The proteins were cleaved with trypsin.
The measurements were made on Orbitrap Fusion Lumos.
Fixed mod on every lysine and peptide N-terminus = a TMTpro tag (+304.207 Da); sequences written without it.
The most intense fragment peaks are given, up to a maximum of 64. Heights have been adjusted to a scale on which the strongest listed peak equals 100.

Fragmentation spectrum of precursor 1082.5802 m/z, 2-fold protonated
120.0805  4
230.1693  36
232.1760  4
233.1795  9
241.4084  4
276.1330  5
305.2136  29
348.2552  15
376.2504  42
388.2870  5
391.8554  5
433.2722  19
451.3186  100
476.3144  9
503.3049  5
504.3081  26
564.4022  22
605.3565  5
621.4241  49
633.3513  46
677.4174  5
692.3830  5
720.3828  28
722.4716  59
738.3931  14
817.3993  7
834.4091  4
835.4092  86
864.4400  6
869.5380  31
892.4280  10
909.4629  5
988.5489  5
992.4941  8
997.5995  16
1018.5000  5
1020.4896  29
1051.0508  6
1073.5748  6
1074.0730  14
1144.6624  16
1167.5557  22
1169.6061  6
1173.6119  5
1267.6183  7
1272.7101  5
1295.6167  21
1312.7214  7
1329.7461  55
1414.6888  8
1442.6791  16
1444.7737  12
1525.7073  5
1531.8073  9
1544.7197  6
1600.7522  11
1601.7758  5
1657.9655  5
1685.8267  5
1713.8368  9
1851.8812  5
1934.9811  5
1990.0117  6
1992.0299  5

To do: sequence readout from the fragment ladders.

Since the precursor at m/z 1082.5802 has charge 2+, its neutral mass is 2163.146 Da.

Beginning at water plus a proton (19.018), read the y ions from the C-terminus:
y1 451.3186: +432.3008 = K(+304.21)
y2 564.4022: +113.0836 = L/I
y3 621.4241: +57.0219 = G
y4 722.4716: +101.0475 = T
y5 869.5380: +147.0664 = F
y6 997.5995: +128.0615 = Q
y7 1144.6624: +147.0629 = F
y9 1329.7461: +185.0837 = a gap that fits A + N, or G + Q (order open)
y10 1444.7737: +115.0276 = D
y11 1531.8073: +87.0336 = S
Gap between the last y ion and the whole peptide (MH+): 632.35 = residues left unassigned

b ladder, read from the N-terminal end, beginning with a proton (1.007):
b1 376.2504: +375.2431 = A with the terminal +304.21
b2 433.2722: +57.0218 = G
b3 504.3081: +71.0359 = A
b4 633.3513: +129.0432 = E
b5 720.3828: +87.0315 = S
b6 835.4092: +115.0264 = D
b7 892.4280: +57.0188 = G
b8 1020.4896: +128.0616 = Q
b9 1167.5557: +147.0661 = F
b10 1295.6167: +128.0610 = Q
b11 1442.6791: +147.0624 = F
b13 1600.7522: +158.0731 = a gap that fits A + S, or G + T (order open)
b14 1713.8368: +113.0846 = L/I
MH+ minus water minus the last b ion: 432.31 = K(+304.21)

Peptide match AGAESDGQFQFTGIK; calc. mass 2163.146 Da. The ladders do not distinguish L from I.

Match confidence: 99%
Fragment ions: y1 (451.32), y2 (564.40), y3 (621.42), y4 (722.47), y5 (869.54), y6 (997.60), y7 (1144.66), y9 (1329.75), y10 (1444.77), y11 (1531.81), b1 (376.25), b2 (433.27), b3 (504.31), b4 (633.35), b5 (720.38), b6 (835.41), b7 (892.43), b8 (1020.49), b9 (1167.56), b10 (1295.62), b11 (1442.68), b13 (1600.75), b14 (1713.84), y9-NH3 (1312.72), b6-H2O (817.40), b12-H2O (1525.71), a1 (348.26), a3 (476.31), a4 (605.36), a5 (692.38), a7 (864.44), a8 (992.49), a10 (1267.62), a11 (1414.69), p-H2O^2 (1073.57), p-NH3^2 (1074.07), int QF (276.13), imm(F) (120.08), tag ion (305.21)